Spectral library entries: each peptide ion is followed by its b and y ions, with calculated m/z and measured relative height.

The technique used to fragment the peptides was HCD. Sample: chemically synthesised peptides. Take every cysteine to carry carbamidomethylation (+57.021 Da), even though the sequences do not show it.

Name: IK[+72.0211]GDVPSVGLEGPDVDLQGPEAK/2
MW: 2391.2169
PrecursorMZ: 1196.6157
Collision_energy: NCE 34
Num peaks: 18
218.150 30 y2
314.207 93 b2
371.229 31 b3
444.245 86 y4
486.256 99 b4
501.267 94 y5
585.324 22 b5
629.325 35 y6
742.409 50 y7
769.409 15 b7
857.436 42 y8
904.457 20 y18²⁺
956.505 24 y9
1168.584 29 y11
1225.606 100 y12
1354.649 54 y13
1524.754 71 y15
1807.907 56 y18

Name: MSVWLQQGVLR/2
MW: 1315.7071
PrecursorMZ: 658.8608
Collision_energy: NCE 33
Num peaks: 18
175.119 44 y1
219.080 20 b2
288.203 10 y2
318.148 12 b3
350.709 2 y6²⁺
387.271 2 y3
444.293 19 y4
500.290 4 y8²⁺
504.228 8 b4
572.352 26 y5
617.312 3 b5
700.410 72 y6
745.370 1 b6
813.494 91 y7
873.429 3 b7
999.573 100 y8
1098.642 16 y9
1185.674 11 y10

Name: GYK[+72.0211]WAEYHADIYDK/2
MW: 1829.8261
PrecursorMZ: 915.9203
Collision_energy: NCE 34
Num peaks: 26
147.113 20 y1
221.092 15 b2
262.140 34 y2
421.208 100 b3
425.203 31 y3
538.287 21 y4
607.287 13 b4
612.780 3 y10²⁺
653.314 19 y5
678.325 12 b5
705.820 4 y11²⁺
724.351 31 y6
805.878 7 y12²⁺
807.367 7 b6
861.410 39 y7
887.410 3 y13²⁺
970.430 2 b7
1024.473 32 y8
1107.489 7 b8
1153.516 29 y9
1178.526 4 b9
1224.553 63 y10
1293.553 15 b10
1406.638 6 b11
1410.632 51 y11
1610.749 4 y12

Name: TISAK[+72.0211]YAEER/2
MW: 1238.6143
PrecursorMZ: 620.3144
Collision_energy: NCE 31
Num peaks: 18
175.119 10 y1
215.139 33 b2
302.171 6 b3
304.162 12 y2
373.208 1 b4
433.204 5 y3
434.214 9 y6²⁺
469.733 1 y7²⁺
504.241 21 y4
513.249 2 y8²⁺
569.791 1 y9²⁺
573.324 3 b5
667.305 39 y5
736.388 1 b6
867.421 21 y6
938.458 13 y7
1025.490 100 y8
1138.574 1 y9

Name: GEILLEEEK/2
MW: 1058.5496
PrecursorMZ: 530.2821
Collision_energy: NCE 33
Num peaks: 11
147.113 12 y1
187.071 53 b2
276.155 23 y2
300.155 45 b3
380.708 1 y6²⁺
405.198 18 y3
413.239 6 b4
534.241 37 y4
647.325 94 y5
760.409 100 y6
873.493 42 y7